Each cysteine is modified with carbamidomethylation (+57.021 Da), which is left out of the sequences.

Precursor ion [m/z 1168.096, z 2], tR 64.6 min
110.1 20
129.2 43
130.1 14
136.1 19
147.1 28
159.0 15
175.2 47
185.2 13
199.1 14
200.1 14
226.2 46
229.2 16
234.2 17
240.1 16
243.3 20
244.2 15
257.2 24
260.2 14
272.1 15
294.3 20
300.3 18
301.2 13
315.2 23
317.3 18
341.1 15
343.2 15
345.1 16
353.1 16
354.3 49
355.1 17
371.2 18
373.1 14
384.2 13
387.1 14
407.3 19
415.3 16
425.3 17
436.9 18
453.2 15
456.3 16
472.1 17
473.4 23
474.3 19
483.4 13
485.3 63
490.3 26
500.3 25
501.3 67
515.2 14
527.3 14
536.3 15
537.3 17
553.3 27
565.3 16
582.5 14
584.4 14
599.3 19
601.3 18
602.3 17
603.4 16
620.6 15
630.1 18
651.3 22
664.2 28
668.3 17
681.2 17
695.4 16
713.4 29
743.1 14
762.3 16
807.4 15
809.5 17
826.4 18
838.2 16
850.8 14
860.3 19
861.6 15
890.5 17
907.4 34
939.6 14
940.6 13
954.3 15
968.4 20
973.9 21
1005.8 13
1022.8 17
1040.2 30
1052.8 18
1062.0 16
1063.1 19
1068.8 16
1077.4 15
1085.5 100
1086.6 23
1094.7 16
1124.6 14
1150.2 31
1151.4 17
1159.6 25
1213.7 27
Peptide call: QQNFYNEVVKPQFNNPQIK
Match probability: 0.99
Molecular formula: C106H159N29O31
Marked peaks: 129.2 -> y1-H2O; 136.1 -> imm(Y); 147.1 -> y1; 229.2 -> a2; 240.1 -> b2-NH3; 257.2 -> b2; 260.2 -> y2; 343.2 -> a3; 353.1 -> b3-H2O; 354.3 -> b3-NH3; 355.1 -> b3-NH3 M+1; 371.2 -> b3; 485.3 -> y4; 490.3 -> a4; 500.3 -> b4-H2O; 501.3 -> b4-NH3; 599.3 -> y5; 664.2 -> b5-NH3; 681.2 -> b5; 695.4 -> y6-H2O; 713.4 -> y6; 907.4 -> b7-NH3; 1040.2 -> y17^2; 1085.5 -> y9; 1086.6 -> y9 M+1; 1213.7 -> y10

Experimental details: This sample is of Salmonella phage SPN3US origin. Sample conditions: material: cells; medium: M9CA medium with glucose. Enzyme: trypsin. These spectra were measured on Orbitrap Fusion Lumos. Fragment masses are of low resolution, good to about 0.5 m/z.